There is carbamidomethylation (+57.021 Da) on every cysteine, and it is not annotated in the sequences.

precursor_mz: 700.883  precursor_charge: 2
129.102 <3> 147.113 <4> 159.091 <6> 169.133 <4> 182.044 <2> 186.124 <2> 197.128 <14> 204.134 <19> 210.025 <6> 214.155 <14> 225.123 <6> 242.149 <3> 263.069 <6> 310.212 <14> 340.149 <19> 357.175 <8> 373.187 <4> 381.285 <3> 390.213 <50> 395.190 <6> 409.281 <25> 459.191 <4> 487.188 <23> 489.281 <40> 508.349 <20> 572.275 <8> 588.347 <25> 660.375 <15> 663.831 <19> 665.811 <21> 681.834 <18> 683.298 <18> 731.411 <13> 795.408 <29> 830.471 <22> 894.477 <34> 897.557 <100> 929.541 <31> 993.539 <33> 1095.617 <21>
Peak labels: 147.113 is y1, 204.134 is y2, 390.213 is y3, 489.281 is y4, 588.347 is y5, 897.557 is y8, 242.149 is b2, 357.175 is b3, 129.102 is y1-H2O, 186.124 is y2-H2O, 373.187 is y3-NH3, 1095.617 is y10-CH4SO, 225.123 is b2-NH3, 340.149 is b3-NH3, 487.188 is b4-NH3, 795.408 is b7-H2O, 894.477 is b8-H2O, 993.539 is b9-H2O, 214.155 is a2, 169.133 is internal PV-CO, 197.128 is internal PV, 263.069 is internal DM[+15.9949], 310.212 is internal PVL, 409.281 is internal PVLV, 459.191 is internal DM[+15.9949]PV, 508.349 is internal PVLVV, 159.091 is immonium W
Suggested sequence: QLDM[+15.9949]PVLVVWGK (99%)
Modified residues: oxidation on M4 | Share of listed intensity explained: 74% | Cleavages seen: 8 of 11 | Taxon: Chlamydomonas reinhardtii | Order not fixed by the main ion series: Q1-L2, P5-L7

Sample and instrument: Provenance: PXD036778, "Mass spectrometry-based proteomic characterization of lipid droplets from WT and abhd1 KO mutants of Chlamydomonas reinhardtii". The analysed material came from Chlamydomonas reinhardtii. Protease: trypsin. Acquisition was done on Q Exactive HF.